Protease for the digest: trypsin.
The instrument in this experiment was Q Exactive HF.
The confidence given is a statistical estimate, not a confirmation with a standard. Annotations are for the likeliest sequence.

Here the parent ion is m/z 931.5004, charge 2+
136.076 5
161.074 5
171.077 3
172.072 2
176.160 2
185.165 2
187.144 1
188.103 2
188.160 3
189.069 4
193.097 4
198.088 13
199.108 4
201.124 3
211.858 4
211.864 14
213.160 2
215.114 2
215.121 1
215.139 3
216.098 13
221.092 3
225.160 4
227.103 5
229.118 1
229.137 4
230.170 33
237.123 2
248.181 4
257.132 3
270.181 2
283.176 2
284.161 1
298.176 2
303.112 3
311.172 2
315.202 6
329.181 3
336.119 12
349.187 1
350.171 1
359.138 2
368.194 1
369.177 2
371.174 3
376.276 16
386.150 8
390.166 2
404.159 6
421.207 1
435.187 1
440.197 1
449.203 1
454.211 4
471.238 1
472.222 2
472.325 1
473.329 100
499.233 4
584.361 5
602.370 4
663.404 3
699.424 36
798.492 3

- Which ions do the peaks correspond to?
  376.28: y1
473.33: y2
602.37: y3
699.42: y4
798.49: y5
189.07: b2
303.11: b3
404.16: b4
584.36: y3-H2O
386.15: b4-H2O
499.23: b5-H2O
161.07: a2
185.17: LV-CO internal
187.14: TL-CO internal
188.10: NT-CO internal
193.10: GY-CO internal
198.09: NT-H2O internal
199.11: PE-CO internal
201.12: DL-CO internal
213.16: LV internal
215.14: TL internal
216.10: NT internal
221.09: GY internal
227.10: PE internal
229.12: DL internal
270.18: LVG internal
311.17: NTL-H2O internal
329.18: NTL internal
336.12: GYD internal
435.19: VGYD internal
449.20: GYDL internal
136.08: Imm-Y
230.17: cleaved tag

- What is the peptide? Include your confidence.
  GMNTLVGYDLVPEPK[TMT6plex], probability 99%

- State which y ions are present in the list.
  y1, y2, y3, y4 and y5.

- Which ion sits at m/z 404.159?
  The peak at m/z 404.159 comes from b4, that is, the first 4 residues (GMNT), charge 1+.

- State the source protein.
  Cytochrome c oxidase subunit 5A, mitochondrial (Cox5a, P12787), residues 69 to 83.

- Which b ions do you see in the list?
  b2, b3 and b4.